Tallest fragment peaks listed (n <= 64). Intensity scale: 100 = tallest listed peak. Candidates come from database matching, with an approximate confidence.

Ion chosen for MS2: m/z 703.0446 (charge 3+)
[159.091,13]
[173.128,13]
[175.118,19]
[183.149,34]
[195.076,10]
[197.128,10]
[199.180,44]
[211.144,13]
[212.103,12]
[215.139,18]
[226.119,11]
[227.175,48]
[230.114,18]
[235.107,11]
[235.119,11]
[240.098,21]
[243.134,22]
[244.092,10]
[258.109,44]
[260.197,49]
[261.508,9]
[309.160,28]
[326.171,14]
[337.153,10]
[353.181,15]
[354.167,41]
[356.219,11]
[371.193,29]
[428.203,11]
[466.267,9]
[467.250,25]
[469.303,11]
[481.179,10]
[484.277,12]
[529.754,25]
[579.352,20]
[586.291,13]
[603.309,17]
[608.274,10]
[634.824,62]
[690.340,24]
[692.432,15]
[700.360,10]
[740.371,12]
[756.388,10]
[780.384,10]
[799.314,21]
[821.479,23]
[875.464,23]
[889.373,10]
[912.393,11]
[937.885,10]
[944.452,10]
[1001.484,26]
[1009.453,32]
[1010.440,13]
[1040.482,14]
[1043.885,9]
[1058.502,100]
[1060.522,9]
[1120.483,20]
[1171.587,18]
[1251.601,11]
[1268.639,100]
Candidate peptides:
1. QEILLLEPIGGGFHNGGDLK (confidence 99%)
Elemental formula: C95H151N25O29
Calculated mass: 2106.1110 Da
Explained intensity: 70%
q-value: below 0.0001
Species: Flavobacterium johnsoniae
Neutral mass: 2106.112 Da
Residues whose order the peaks leave open: Q1-E2, L5-E7, G12-F13, N15-D18, L19-K20
Peak annotations:
260.20  y2
603.31  y6
740.37  y7
944.45  y9
1001.48  y10
1058.50  y11
529.75  y11^2+
1171.59  y12
586.29  y12^2+
1268.64  y13
634.82  y13^2+
258.11  b2
371.19  b3
484.28  b4
1040.48  y11-H2O
1251.60  y13-NH3
690.34  y14-H2O^2+
240.10  b2-H2O
353.18  b3-H2O
354.17  b3-NH3
466.27  b4-H2O
467.25  b4-NH3
579.35  b5-H2O
692.43  b6-H2O
821.48  b7-H2O
230.11  a2
183.15  internal PI-CO
199.18  internal IL-CO
211.14  internal PI
215.14  internal EI-CO
227.18  internal IL
243.13  internal EI
356.22  internal EIL
469.30  internal EILL

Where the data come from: Organism(s): Flavobacterium johnsoniae UW101. Protease used: trypsin. The mass spectrometer was Orbitrap Fusion Lumos.